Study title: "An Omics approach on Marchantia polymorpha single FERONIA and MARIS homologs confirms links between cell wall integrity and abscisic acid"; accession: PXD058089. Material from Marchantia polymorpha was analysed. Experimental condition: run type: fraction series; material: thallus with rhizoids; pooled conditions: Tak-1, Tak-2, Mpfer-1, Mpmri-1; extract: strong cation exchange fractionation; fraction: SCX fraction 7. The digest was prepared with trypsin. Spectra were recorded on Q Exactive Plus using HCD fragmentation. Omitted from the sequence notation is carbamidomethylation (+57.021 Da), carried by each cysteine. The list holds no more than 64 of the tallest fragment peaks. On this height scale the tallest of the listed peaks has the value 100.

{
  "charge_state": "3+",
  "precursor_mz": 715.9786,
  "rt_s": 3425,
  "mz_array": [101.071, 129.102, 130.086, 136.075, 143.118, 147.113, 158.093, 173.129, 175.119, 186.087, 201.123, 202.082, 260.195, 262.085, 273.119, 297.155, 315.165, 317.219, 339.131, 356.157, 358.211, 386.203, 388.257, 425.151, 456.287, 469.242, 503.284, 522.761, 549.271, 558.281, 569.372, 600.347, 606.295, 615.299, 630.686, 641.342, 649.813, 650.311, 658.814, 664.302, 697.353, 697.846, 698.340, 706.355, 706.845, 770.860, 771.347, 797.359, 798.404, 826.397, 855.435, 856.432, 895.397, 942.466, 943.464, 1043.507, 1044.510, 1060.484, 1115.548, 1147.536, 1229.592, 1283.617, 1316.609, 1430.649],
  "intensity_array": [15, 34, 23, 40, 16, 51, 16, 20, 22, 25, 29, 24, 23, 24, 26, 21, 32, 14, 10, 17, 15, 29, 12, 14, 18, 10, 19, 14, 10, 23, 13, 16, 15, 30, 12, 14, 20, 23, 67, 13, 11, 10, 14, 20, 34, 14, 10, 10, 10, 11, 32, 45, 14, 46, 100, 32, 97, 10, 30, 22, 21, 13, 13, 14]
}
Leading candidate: M(ox)NYYQPWSSEDEPAKER - 0.98
Mods: oxidation on M1 | Theoretical neutral mass: 2144.9109 Da | Share of listed intensity explained: 16% | Bonds covered: 8 of 16 | Taxon: Marchantia polymorpha | Measured neutral mass: 2144.914 Da | Order taken from the database: M1-N2, Y4-Q5, P6-W7, S9-E12, A14-E16
Assigned peaks:
- immonium Y, 136.075
- b2+, 262.085
- y1+, 175.119
- y10+, 1147.536
- y4+, 503.284
- y5+, 600.347
- y1-NH3+, 158.093
- immonium Q, 101.071
- b3+, 425.151
- y12+, 1430.649
- y13-H2O++, 770.860
- y7-H2O+, 826.397
- y13-NH3++, 771.347
- y9+, 1060.484